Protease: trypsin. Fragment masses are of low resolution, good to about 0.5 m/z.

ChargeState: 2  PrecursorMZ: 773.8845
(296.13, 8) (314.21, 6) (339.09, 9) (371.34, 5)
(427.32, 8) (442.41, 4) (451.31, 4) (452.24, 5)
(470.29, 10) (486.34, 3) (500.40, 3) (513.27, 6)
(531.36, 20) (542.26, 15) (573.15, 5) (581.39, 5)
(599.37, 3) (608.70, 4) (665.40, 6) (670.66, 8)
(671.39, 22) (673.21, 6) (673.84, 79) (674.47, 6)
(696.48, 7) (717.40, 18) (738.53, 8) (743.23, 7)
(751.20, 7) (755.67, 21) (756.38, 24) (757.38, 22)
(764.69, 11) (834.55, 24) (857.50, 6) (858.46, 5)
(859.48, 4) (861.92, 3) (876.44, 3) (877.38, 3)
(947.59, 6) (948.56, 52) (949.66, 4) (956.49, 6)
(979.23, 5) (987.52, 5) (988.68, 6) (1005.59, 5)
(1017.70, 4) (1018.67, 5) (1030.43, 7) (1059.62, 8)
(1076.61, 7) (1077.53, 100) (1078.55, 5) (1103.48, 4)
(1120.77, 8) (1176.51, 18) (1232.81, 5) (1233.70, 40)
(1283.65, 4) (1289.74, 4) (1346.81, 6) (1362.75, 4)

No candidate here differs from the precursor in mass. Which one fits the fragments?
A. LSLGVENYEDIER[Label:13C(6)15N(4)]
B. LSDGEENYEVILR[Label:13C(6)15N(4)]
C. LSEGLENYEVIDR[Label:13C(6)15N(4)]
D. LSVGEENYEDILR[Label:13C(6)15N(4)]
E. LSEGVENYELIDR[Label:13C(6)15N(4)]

Candidate A.

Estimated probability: 99%
Identified fragments: b4 (371.34), y3 (427.32), a5 (442.41), b5-H2O (452.24), b5 (470.29), y4 (542.26), b6-H2O (581.39), b6 (599.37), y5 (671.39), y11 2+ (673.84), b7-NH3 (696.48), y12 2+ (717.40), p-H2O 2+ (764.69), y6 (834.55), b8 (876.44), y7 (948.56), y7 M+1 (949.66), b9-H2O (987.52), b9 (1005.59), y8-H2O (1059.62), y8 (1077.53), y8 M+1 (1078.55), b10-NH3 (1103.48), b10 (1120.77), y9 (1176.51), y10 or b11 (1233.70), y11 (1346.81), b12 (1362.75)